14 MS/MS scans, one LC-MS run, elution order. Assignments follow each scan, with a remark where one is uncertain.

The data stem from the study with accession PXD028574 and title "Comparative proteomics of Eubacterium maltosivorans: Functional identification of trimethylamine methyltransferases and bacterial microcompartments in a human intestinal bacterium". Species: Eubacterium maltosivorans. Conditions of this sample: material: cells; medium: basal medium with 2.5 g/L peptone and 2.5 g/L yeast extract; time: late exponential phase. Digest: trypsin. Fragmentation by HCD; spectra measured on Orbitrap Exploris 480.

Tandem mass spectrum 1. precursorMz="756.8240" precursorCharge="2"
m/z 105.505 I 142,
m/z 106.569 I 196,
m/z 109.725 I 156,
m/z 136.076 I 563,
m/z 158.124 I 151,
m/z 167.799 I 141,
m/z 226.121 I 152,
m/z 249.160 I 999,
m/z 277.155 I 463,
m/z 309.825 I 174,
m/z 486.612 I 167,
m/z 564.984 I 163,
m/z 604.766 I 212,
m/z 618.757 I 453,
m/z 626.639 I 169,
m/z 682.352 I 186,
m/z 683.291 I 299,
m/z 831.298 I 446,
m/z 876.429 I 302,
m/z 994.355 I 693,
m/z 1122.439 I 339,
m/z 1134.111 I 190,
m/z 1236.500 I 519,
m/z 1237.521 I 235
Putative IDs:
* YLNKYGHEGC[Propionamide]EE 70%
Peak identities: {"immonium Y": 136.076, "a2": 249.160, "b2": 277.155, "y10++": 618.757, "b5": 682.352, "b11++": 683.291, "y7": 831.298, "b7": 876.429, "y8": 994.355, "y9": 1122.439, "y10": 1236.500}

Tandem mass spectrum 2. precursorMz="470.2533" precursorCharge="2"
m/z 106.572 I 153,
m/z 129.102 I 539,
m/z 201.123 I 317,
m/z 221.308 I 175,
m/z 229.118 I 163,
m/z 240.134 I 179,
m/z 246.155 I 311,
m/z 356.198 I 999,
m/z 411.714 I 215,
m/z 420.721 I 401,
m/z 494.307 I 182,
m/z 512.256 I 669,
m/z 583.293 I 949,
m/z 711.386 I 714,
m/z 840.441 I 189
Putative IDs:
* VEKAHEAR 99%
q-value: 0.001
Protein's organism: Eubacterium maltosivorans
Peak identities: {"a2": 201.123, "b2": 229.118, "y2": 246.155, "y6++": 356.198, "y7-H2O++": 411.714, "y7++": 420.721, "y4": 512.256, "y5": 583.293, "y6": 711.386}

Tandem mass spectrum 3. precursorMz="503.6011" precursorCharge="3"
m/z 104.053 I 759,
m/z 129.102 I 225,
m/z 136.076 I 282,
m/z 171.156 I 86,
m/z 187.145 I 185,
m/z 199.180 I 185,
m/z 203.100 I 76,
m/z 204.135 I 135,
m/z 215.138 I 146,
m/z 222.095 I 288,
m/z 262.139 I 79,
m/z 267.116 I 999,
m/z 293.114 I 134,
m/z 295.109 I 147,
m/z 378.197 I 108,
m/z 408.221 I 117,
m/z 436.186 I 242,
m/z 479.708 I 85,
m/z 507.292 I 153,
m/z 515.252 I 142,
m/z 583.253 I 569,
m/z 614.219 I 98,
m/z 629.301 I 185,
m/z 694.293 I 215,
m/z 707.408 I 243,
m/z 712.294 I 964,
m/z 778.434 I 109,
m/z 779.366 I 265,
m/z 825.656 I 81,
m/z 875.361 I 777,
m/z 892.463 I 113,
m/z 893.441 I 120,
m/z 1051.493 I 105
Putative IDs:
* RAGTENTASIVGFGK selected as M+1 90%
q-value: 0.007
Protein's organism: Eubacterium maltosivorans
Peak identities: {"y1-H2O": 129.102, "y2": 204.135, "y4": 408.221, "y5": 507.292, "b5": 515.252, "b6": 629.301, "y7": 707.408, "y8": 778.434}

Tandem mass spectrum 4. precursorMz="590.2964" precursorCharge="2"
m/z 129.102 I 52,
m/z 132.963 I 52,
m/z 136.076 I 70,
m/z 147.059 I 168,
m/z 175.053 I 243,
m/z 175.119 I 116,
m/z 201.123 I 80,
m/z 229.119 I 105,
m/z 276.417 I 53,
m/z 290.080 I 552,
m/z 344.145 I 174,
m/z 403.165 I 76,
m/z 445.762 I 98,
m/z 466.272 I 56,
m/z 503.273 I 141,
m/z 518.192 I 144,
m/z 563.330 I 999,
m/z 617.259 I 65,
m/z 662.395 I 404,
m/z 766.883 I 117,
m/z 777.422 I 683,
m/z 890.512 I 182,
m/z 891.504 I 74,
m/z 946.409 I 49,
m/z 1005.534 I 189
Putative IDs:
* CADLDVPYKR 99%
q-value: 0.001
Protein's organism: Eubacterium maltosivorans
Peak identities: {"immonium Y": 136.076, "a2": 147.059, "b2": 175.053, "y1": 175.119, "int. DL-CO": 201.123, "int. DL": 229.119, "b3": 290.080, "int. DLD": 344.145, "b4": 403.165, "y7++": 445.762, "y3": 466.272, "y8++": 503.273, "b5": 518.192, "y4": 563.330, "b6": 617.259, "y5": 662.395, "y6": 777.422, "y7": 890.512, "y8": 1005.534}

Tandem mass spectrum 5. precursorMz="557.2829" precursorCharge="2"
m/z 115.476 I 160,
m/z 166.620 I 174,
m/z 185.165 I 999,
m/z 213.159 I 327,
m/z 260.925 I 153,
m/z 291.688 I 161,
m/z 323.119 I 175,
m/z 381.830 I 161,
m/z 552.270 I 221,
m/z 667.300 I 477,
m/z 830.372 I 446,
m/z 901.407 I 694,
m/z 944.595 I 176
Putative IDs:
* VIAYN[Deamidated]GFGSGK 90%
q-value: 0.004
Protein's organism: Eubacterium maltosivorans
Peak identities: {"a2": 185.165, "b2": 213.159, "y6": 552.270, "y7": 667.300, "y8": 830.372, "y9": 901.407}

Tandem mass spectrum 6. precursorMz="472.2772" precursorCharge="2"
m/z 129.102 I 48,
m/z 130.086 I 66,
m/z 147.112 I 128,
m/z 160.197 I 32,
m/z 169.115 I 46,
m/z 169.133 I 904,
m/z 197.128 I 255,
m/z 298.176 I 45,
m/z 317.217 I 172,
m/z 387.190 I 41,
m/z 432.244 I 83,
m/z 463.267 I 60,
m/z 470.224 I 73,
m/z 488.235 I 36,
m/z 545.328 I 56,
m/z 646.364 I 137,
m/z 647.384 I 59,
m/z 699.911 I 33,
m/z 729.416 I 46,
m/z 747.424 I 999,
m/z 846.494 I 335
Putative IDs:
* PVTTIDGIK 99%
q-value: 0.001
Protein's organism: Eubacterium maltosivorans
Peak identities: {"y1-H2O": 129.102, "y1-NH3": 130.086, "y1": 147.112, "a2": 169.133, "b2": 197.128, "b3": 298.176, "y3": 317.217, "int. TIDG": 387.190, "y4": 432.244, "precursor-H2O++": 463.267, "y5": 545.328, "y7-H2O": 729.416, "y7": 747.424, "y8": 846.494}

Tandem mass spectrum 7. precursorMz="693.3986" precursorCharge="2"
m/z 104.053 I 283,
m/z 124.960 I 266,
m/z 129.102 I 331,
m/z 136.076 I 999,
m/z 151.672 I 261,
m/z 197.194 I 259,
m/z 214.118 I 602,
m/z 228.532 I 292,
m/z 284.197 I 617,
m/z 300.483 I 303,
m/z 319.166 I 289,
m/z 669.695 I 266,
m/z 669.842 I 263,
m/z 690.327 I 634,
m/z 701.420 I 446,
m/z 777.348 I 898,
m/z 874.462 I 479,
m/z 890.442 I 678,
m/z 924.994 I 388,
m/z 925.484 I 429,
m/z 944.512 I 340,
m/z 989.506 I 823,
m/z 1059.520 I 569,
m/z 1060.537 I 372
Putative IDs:
* GILIVISGPSC[Propionamide]AGK 35%
Peak identities: {"y1-H2O": 129.102, "b3": 284.197, "y7": 690.327, "y8": 777.348, "y9": 890.442, "y10": 989.506}

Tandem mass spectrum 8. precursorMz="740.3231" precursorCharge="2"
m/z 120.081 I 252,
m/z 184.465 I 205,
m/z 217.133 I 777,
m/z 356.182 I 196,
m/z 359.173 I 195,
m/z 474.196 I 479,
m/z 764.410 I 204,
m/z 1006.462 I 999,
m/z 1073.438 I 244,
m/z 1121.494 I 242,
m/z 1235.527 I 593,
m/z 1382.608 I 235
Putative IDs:
* PFNDPEMEELMK 85%
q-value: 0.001
Protein's organism: Eubacterium maltosivorans
Peak identities: {"immonium F": 120.081, "a2": 217.133, "b3": 359.173, "b4": 474.196, "y8": 1006.462, "y9": 1121.494, "y10": 1235.527, "y11": 1382.608}

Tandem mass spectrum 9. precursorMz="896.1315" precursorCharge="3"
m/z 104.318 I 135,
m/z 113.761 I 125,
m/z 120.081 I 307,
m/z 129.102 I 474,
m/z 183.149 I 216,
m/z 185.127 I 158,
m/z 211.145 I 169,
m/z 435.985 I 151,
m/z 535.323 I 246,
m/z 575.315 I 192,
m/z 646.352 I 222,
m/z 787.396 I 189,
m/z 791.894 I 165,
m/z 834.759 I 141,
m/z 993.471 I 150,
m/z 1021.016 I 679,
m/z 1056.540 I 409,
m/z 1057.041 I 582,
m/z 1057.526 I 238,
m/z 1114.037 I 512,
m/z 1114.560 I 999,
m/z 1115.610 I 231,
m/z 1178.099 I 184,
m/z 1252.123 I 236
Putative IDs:
* ALFKDAPGC[Propionamide]VLRDDPANNVYPLAR 30%
Peak identities: {"immonium F": 120.081, "b2": 185.127, "b5": 575.315, "b6": 646.352, "y18++": 1021.016, "y19++": 1056.540, "y19++ 13C": 1057.041, "y20++": 1114.037, "y21++": 1178.099}

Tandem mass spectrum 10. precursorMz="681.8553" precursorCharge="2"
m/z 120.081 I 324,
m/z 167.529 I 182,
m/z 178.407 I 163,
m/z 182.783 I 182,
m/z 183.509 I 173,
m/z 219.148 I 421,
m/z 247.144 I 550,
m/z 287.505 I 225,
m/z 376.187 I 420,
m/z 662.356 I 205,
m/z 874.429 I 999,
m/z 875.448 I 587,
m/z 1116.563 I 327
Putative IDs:
* VFELPDNIRPY 85%
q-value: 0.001
Protein's organism: Eubacterium maltosivorans
Peak identities: {"immonium F": 120.081, "a2": 219.148, "b2": 247.144, "b3": 376.187, "y5": 662.356, "y7": 874.429, "y9": 1116.563}

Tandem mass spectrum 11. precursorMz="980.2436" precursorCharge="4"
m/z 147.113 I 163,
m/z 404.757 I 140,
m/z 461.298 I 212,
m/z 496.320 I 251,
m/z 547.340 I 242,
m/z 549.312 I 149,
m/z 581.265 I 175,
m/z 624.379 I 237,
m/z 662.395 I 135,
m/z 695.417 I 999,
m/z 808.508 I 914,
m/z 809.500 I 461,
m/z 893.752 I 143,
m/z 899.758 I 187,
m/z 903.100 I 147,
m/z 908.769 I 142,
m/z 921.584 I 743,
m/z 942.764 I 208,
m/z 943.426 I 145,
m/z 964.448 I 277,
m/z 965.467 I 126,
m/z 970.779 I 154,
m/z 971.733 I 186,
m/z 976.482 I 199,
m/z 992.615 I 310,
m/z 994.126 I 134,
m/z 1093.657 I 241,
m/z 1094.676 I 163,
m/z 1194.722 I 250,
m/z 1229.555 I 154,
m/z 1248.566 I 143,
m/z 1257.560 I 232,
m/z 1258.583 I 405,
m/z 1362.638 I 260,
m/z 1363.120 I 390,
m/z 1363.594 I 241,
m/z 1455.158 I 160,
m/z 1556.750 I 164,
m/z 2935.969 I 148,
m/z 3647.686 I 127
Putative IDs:
* TGDAHVDCLDKVAM[Oxidation]IT[Dehydrated]SATPGCGGGTGPITTALLAQHVIK 10%
* TGDAHVDCLDKVAM[Oxidation]ITSAT[Dehydrated]PGCGGGTGPITTALLAQHVIK 10%
* TGDAHVDCLDKVAM[Oxidation]ITS[Dehydrated]ATPGCGGGTGPITTALLAQHVIK 5%
The site of the modification is ambiguous.
Peak identities, taking the likeliest candidate: {"y1": 147.113, "y7++": 404.757, "y8++": 461.298, "y4": 496.320, "y10++": 547.340, "b6": 581.265, "y5": 624.379, "y6": 695.417, "y7": 808.508, "b29+++": 908.769, "y8": 921.584, "b19++": 964.448, "y9": 992.615, "y10": 1093.657, "y11": 1194.722, "b27-H2O++": 1248.566, "b27++": 1257.560, "b29++": 1362.638, "b31-NH3++": 1455.158}

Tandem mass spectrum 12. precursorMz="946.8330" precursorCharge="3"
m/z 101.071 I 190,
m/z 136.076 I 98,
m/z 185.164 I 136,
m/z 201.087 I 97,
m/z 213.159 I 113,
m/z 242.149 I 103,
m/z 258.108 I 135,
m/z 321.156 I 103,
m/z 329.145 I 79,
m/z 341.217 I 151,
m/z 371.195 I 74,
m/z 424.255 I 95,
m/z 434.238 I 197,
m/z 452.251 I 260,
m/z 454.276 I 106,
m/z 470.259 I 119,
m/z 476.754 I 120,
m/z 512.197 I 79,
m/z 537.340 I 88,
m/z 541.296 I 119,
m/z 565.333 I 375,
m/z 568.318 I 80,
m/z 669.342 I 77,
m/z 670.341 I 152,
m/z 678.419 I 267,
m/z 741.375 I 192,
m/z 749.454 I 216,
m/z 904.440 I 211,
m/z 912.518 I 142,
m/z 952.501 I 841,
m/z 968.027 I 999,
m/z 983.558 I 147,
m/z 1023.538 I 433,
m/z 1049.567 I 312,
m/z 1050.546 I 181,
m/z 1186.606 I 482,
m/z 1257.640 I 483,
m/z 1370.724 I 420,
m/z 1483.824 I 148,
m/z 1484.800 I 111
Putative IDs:
* VLQEAEAYPGPSLIIAYAPC[Propionamide]INHGIK 70%
Peak identities: {"immonium Q": 101.071, "immonium Y": 136.076, "a2": 185.164, "int. EA": 201.087, "b2": 213.159, "int. LQ": 242.149, "int. QE": 258.108, "int. QEA": 329.145, "b3": 341.217, "int. LQE": 371.195, "b4-H2O": 452.251, "y4": 454.276, "b4": 470.259, "y8++": 476.754, "b5": 541.296, "int. PGPSLI": 565.333, "y5": 568.318, "b6": 670.341, "b7": 741.375, "b8": 904.440, "y8": 952.501, "y18++": 968.027, "y9": 1023.538, "y19++": 1049.567, "y10": 1186.606, "y11": 1257.640, "y12": 1370.724}

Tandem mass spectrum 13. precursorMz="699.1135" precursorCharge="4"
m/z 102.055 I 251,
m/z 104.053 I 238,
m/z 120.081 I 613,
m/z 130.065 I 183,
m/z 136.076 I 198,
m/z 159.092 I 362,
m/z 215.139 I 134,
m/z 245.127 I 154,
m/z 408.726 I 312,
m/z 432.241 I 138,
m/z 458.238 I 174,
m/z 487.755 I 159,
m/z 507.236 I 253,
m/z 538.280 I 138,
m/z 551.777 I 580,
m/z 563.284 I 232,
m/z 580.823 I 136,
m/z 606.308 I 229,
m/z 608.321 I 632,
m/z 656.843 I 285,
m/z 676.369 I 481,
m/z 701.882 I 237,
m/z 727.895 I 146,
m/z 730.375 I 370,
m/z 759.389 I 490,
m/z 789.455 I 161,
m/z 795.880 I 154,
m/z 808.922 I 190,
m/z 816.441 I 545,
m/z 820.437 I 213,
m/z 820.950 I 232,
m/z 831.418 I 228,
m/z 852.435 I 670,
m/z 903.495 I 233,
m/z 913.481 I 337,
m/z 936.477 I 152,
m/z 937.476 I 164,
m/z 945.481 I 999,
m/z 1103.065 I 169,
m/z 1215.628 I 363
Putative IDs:
* GGTFLLNTVWSVDELGERLPASM[Oxidation]KR selected as M+1 75%
* GGTFLLN[Deamidated]TVWSVDELGERLPASM[Oxidation]KR 10%
A deamidated peptide is hard to tell from a heavier isotope of the unmodified one.
Protein's organism: Eubacterium maltosivorans
Peak identities, taking the likeliest candidate: {"immonium E": 102.055, "immonium M": 104.053, "immonium F": 120.081, "immonium W": 159.092, "y3-H2O": 432.241, "b5-H2O": 458.238, "y10++": 580.823, "y5": 608.321, "y12++": 701.882, "y13++": 759.389, "y14++": 808.922, "y15-CH4SO++": 820.437, "y15++": 852.435, "b9": 903.495, "y16-CH4SO++": 913.481, "y16-H2O++": 936.477, "y16++": 945.481, "y21++": 1215.628}

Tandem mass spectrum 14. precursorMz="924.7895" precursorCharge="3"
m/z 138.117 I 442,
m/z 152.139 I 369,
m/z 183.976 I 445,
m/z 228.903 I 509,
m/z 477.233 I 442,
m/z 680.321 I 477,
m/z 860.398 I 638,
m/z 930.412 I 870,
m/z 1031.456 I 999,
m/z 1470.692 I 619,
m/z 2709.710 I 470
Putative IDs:
* FIDTILDENQLPQTLTSYSPC[Propionamide]FR 35%
Peak identities: {"b4": 477.233, "y5": 680.321, "y7": 930.412, "y8": 1031.456, "y12": 1470.692}